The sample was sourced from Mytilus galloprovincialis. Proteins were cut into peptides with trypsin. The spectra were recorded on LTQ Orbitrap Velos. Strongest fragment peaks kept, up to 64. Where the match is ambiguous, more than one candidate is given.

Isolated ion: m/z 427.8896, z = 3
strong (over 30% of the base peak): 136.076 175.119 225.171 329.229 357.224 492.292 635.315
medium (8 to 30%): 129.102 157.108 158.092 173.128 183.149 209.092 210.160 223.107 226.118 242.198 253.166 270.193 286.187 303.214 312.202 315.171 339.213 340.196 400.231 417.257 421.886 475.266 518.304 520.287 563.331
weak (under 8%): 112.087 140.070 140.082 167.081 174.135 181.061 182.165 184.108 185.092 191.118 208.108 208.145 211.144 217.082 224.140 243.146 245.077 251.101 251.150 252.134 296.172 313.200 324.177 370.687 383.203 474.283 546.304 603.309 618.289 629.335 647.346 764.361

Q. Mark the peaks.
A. y1 +R = 175.119; y2 +K = 303.214; y3 +N = 417.257; y4 +T = 518.304; y5 +E = 647.346; y5(2+) = 324.177; b2 +RL = 270.193; b3 +S = 357.224; b4 +Y = 520.287; b5 +D = 635.315; b6 +E = 764.361; y1-18 = 157.108; y1-17 = 158.092; y2-17 = 286.187; y3-17 = 400.231; y5-18 = 629.335; y5-18(2+) = 315.171; b2-17 = 253.166; b3-18 = 339.213; b3-17 = 340.196; b4-17(2+) = 252.134; b5-17 = 618.289; a2 = 242.198; a3 = 329.229; a4 = 492.292; p-18(3+) = 421.886; int(DE-28) = 217.082; int(SY-28) = 223.107; int(NK) = 243.146; int(DE) = 245.077; int(SY) = 251.101; imm. R-17 = 112.087; imm. Y = 136.076

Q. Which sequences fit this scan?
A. RLSYDETNKR 0.99

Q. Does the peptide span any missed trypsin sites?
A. 2 left uncut: after R1 and K9.